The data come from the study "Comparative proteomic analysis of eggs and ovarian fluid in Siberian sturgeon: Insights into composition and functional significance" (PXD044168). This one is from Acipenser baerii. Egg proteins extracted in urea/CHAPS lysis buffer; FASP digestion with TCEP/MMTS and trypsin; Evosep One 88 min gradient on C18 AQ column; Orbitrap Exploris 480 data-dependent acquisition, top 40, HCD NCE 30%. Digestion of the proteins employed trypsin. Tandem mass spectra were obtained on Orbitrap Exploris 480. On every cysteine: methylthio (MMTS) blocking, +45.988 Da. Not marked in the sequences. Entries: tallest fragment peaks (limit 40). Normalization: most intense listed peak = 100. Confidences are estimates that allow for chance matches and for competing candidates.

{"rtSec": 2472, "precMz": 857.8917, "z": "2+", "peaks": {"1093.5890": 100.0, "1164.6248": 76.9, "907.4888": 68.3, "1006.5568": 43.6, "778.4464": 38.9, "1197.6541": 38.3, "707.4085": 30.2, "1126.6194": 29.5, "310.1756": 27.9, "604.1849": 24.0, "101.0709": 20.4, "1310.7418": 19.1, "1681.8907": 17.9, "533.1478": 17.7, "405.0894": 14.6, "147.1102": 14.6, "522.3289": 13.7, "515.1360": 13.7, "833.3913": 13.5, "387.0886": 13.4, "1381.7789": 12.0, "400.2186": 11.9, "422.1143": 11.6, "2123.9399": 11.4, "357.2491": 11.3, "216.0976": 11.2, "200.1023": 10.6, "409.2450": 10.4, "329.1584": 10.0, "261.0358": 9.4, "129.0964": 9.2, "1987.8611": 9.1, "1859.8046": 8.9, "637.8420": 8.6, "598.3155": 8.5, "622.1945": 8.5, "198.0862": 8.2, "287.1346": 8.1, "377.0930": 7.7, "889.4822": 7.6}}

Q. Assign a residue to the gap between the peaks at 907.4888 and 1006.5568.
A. With a residue mass of 99.0684, valine (V) matches the gap of 99.0680.

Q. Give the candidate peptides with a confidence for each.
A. ECGSQASVEAGQLVYK (secure)

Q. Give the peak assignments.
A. 1093.5890 = y10 | 1164.6248 = y11 | 907.4888 = y8 | 1006.5568 = y9 | 778.4464 = y7 | 707.4085 = y6 | 310.1756 = y2 | 604.1849 = b6-H2O | 101.0709 = imm. Q | 533.1478 = b5-H2O | 405.0894 = b4-H2O | 147.1102 = y1 | 522.3289 = y4 | 422.1143 = internal CGSQ | 216.0976 = internal SQ | 200.1023 = internal QA | 409.2450 = y3 | 261.0358 = b2-H2O | 637.8420 = y12-H2O++ | 622.1945 = b6 | 198.0862 = internal SQ-H2O | 287.1346 = internal SQA | 889.4822 = y8-H2O

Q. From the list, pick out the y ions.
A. y1, y2, y3, y4, y6, y7, y8, y9, y10 and y11.

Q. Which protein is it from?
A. Zona pellucida sperm-binding protein 3 (AOXY_G1256, A0AAD8LVY5, Acipenser oxyrinchus), residues 328 to 343 (not unique: other genes encoding it, 3).